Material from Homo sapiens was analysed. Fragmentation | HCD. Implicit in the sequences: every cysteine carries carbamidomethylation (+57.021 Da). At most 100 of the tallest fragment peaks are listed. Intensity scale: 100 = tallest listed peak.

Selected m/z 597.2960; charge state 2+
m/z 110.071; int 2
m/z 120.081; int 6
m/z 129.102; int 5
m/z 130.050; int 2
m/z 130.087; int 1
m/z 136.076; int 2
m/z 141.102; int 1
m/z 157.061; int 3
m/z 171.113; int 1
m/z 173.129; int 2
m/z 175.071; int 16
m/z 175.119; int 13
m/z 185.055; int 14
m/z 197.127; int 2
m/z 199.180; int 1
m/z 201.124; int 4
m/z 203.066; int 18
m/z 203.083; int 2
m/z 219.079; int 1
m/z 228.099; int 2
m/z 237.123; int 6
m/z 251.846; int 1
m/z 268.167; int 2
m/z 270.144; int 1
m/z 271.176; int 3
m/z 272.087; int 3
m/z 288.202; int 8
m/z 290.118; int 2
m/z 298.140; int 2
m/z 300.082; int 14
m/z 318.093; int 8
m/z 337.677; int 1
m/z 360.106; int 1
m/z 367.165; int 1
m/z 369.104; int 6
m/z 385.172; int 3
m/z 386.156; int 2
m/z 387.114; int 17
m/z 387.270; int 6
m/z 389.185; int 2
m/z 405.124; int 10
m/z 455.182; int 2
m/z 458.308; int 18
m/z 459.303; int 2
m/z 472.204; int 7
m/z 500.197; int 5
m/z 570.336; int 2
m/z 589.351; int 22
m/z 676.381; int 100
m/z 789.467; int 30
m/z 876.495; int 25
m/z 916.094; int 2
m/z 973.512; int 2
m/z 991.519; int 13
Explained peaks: int. AV (171.11), int. SL-CO (173.13), a2 (175.07), y1 (175.12), b2-H2O (185.06), int. SL (201.12), b2 (203.07), int. MA (203.08), int. SM (219.08), y2-NH3 (271.18), y2 (288.20), int. SMA (290.12), b3-H2O (300.08), b3 (318.09), b4-H2O (387.11), y3 (387.27), int. SMAV (389.19), b4 (405.12), y4 (458.31), b5-H2O (500.20), y5 (589.35), y6 (676.38), y7 (789.47), y8 (876.50), y9-H2O (973.51), y9 (991.52)
Proposed sequence: DSDSLSMAVLR
Assignment confidence: 99%
Other possibilities: none in contention
Matched intensity: 83%
From protein: Serine protease HTRA4 (HTRA4, P83105)
Residues: 451-461
Measured neutral mass: 1192.577 Da
Residues whose order the peaks leave open: D1-S2